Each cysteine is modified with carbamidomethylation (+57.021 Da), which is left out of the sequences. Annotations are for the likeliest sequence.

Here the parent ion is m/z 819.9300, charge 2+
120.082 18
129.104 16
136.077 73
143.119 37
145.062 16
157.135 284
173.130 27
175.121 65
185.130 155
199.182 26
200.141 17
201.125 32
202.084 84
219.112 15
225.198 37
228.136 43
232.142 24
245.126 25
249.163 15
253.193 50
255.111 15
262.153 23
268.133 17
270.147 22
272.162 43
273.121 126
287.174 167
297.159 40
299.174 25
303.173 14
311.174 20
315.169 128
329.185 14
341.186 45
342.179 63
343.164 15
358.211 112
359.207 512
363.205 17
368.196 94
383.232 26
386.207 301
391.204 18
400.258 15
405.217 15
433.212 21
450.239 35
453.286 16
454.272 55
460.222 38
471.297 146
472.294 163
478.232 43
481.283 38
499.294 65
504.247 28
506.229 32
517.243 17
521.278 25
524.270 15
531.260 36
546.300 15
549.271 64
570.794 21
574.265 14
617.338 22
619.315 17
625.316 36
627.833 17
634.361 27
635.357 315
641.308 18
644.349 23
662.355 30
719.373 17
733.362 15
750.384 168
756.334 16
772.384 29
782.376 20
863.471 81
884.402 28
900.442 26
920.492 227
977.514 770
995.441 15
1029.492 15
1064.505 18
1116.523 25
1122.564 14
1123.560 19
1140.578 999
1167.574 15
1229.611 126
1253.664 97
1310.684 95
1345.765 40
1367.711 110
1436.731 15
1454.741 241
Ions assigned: 136.077 imm(Y); 145.062 internal SG; 157.135 a2; 173.130 internal IS-CO; 175.121 y1; 185.130 b2; 201.125 internal IS; 202.084 internal SGG; 228.136 internal GGI; 245.126 y2-NH3; 262.153 y2; 272.162 b3; 311.174 b4-H2O; 315.169 internal ISGG; 329.185 b4; 342.179 y3-NH3; 343.164 internal GGLD; 358.211 a5; 359.207 y3; 368.196 b5-H2O; 386.207 b5; 391.204 internal GGIY; 471.297 a6; 472.294 y4; 481.283 b6-H2O; 499.294 b6; 570.794 y10^2; 634.361 a7; 635.357 y5; 644.349 b7-H2O; 662.355 b7; 719.373 b8; 733.362 y6-NH3; 750.384 y6; 863.471 y7; 920.492 y8; 977.514 y9; 1122.564 y10-H2O; 1123.560 y10-NH3; 1140.578 y10; 1167.574 b12; 1253.664 y11; 1310.684 y12; 1367.711 y13; 1436.731 y14-H2O; 1454.741 y14
Proposed peptide: AISGGIYGGLDYLPSR [high, 99%]
Mods: none
Molecular formula: C74H115N19O23
Calculated monoisotopic mass: 1637.8413 Da
Protein match: Probable N-acetyltransferase 16 (NAT16, Q8N8M0)
Measured neutral mass: 1637.845 Da
Stretches of unproven order: A1-I2

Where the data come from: Species sampled: Homo sapiens. The method of fragmentation was HCD.